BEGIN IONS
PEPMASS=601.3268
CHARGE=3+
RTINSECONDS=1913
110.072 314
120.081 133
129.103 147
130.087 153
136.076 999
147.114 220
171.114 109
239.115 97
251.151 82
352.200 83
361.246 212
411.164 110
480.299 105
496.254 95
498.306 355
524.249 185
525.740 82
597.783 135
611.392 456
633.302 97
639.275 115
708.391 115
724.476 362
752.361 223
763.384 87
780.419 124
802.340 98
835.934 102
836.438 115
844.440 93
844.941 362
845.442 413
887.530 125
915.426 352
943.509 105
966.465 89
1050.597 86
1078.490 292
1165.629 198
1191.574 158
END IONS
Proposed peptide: LGTDHIDYYLLHTLK, 99%
Monoisotopic mass: 1800.9410 Da; Precursor error: +9.7 ppm; Matched intensity: 84%; Backbone bonds with an ion: 12 of 14; Neutral mass: 1800.959 Da
Identified fragments: H immonium 110.072 | y1-H2O 129.103 | y1-NH3 130.087 | Y immonium 136.076 | y1 147.114 | b2 171.114 | internal HT 239.115 | internal HI 251.151 | internal LHT 352.200 | y3 361.246 | internal GTDH 411.164 | y4-H2O 480.299 | a5 496.254 | y4 498.306 | b5 524.249 | y5 611.392 | y11^2 708.391 | y6 724.476 | b7 752.361 | y14-H2O^2 835.934 | y14-H2O^2 iso1 836.438 | y14^2 844.941 | y14^2 iso1 845.442 | b8 915.426 | y8 1050.597 | b9 1078.490 | y9 1165.629 | b10 1191.574

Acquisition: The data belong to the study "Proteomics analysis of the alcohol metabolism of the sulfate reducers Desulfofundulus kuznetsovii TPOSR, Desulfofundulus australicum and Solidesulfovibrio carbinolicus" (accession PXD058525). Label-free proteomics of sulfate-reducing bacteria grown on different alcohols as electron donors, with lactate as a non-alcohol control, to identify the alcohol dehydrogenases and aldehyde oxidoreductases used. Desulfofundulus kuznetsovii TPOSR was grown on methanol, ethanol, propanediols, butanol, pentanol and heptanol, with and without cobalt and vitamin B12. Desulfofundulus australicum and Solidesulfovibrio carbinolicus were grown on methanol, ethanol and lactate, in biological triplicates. Recorded for this sample: material: cells; genotype: wild type; treatment: electron donor: methanol; dose: 20 mM; medium: sulfate basal medium with cobalt and vitamin B12; time: mid-exponential phase. Peptides were produced with trypsin as the protease. Mass spectrometer Orbitrap Exploris 480, fragmentation HCD.